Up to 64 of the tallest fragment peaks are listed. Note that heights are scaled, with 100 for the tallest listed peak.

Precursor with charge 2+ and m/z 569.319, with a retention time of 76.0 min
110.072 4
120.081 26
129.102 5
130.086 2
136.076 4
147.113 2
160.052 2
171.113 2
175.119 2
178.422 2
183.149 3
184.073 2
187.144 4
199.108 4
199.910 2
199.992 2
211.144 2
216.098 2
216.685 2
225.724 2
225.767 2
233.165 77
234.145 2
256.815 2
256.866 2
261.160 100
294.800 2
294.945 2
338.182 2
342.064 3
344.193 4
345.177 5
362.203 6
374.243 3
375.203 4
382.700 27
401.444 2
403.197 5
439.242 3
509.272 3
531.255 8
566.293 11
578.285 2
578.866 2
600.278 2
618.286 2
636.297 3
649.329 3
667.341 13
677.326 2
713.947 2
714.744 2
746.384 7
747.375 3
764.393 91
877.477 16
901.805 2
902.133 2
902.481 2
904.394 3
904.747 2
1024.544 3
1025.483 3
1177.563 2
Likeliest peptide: IFIPTGFQSK (confident)
PTMs: none; Formula: C55H84N12O14; Explained intensity: 84%; Cleavages seen: 9 of 9; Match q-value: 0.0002; Source protein: Ribose-5-phosphate isomerase (A0A0F7SIG7); Position in protein: 88-97; Organism: Phaffia rhodozyma; Precursor neutral mass: 1136.623 Da; Order not fixed by the main ion series: none
Peak annotations: y1 = 147.113; y2 = 234.145; y3 = 362.203; y4 = 509.272; y5 = 566.293; y6 = 667.341; y7 = 764.393; y7++ = 382.700; y8 = 877.477; y8++ = 439.242; y9 = 1024.544; b2 = 261.160; b3 = 374.243; y1-H2O = 129.102; y1-NH3 = 130.086; y3-H2O = 344.193; y3-NH3 = 345.177; y6-H2O = 649.329; y7-H2O = 746.384; a2 = 233.165; int PT-CO = 171.113; int IP-CO = 183.149; int PT = 199.108; int IP = 211.144; int QS = 216.098; int PTGF = 403.197; int PTGFQ = 531.255; int PTGFQS = 618.286; imm. F = 120.081

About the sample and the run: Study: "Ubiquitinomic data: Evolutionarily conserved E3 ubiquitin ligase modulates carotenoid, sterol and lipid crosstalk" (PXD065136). Taxon: Phaffia rhodozyma. The protease here was trypsin. Acquired on Q Exactive HF-X with HCD.